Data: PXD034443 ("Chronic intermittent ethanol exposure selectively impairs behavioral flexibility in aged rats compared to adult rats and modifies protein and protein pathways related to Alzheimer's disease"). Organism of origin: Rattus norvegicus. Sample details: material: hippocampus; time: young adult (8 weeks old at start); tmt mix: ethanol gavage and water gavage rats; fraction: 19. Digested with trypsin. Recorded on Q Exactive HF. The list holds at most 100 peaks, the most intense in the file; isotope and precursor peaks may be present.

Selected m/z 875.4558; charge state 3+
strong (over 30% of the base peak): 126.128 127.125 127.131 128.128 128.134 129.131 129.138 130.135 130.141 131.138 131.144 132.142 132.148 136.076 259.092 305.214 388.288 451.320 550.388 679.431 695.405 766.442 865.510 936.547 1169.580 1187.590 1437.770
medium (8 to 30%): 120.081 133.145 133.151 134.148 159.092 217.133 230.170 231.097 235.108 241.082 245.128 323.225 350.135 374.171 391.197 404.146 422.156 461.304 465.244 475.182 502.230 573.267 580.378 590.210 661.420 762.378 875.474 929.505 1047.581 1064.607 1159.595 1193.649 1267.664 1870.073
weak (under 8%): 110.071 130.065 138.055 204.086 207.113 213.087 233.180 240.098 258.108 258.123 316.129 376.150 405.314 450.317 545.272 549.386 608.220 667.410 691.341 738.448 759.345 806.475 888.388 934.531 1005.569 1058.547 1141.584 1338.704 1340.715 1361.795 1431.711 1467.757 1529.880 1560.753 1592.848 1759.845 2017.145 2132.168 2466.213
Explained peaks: y1+ 451.320, y4+ 865.510, y2+ 550.388, y3+ 679.431, imm Y 136.076, b7+ 1187.590, tag reporter 131.138, tag reporter 129.131, tag reporter 128.134, tag reporter 126.128, tag reporter 132.148, tag reporter 127.131, intact tag 305.214, tag reporter 127.125, tag reporter 130.141, tag reporter 131.144, internal DFK(tmtpro) 695.405, y5+ 936.547, tag reporter 130.135, tag reporter 132.142, tag reporter 129.138, tag reporter 128.128, b2+ 259.092, y9+ 1437.770, internal ADFK(tmtpro) 766.442, b7-H2O+ 1169.580, internal PFE 374.171, tag reporter 134.148, tag reporter 133.145, internal FK(tmtpro) 580.378, tag reporter 133.151, internal PFEQ 502.230, b3-H2O+ 404.146, internal PF-CO 217.133, internal PF 245.128, imm W 159.092, internal YAD 350.135, imm F 120.081, internal PFEQA 573.267, a2+ 231.097, y3-H2O+ 661.420, a7+ 1159.595, y10+ 1870.073, y6+ 1064.607, b2-H2O+ 241.082, b5-H2O+ 590.210, b3+ 422.156, y7+ 1193.649, y6-NH3+ 1047.581, b4-H2O+ 475.182, internal YA 235.108, y12+ 2132.168, internal K(tmtpro)PFE 806.475, internal WE 316.129, internal EQ-H2O 240.098, y11+ 2017.145, internal EQ 258.108, internal PFEQAW 759.345, internal YA-CO 207.113, b9+ 1431.711, b5+ 608.220, b10+ 1560.753, internal AW 258.123, b12+ 1759.845, y8+ 1340.715
Peptide: EEYADFK(tmtpro)PFEQAWEVK(tmtpro) (very high)
Modified residues: a TMTpro tag on K7 and a TMTpro tag on K16; Chemical formula: C111[13C]14H180N22[15N]4O35; Calculated monoisotopic mass: 2623.3456 Da; Mass error: +0.0 ppm; Intensity explained: 85%; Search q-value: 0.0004; From protein: Reticulon-4 (Rtn4, Q9JK11); Organism: Rattus norvegicus; Order not shown by the fragments: none